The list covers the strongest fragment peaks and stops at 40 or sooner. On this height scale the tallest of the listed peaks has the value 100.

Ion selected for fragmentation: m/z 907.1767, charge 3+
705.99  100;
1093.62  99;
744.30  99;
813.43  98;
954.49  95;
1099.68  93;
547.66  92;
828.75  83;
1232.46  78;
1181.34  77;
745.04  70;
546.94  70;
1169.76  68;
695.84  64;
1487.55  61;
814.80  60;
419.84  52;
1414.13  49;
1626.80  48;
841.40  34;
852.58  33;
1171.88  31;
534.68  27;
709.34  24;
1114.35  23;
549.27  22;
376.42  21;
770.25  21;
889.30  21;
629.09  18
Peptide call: unidentified
Neutral mass: 2718.508 Da

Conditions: organism=Homo sapiens. Instrument used: Orbitrap Fusion. Fragment masses are of low resolution, good to about 0.5 m/z.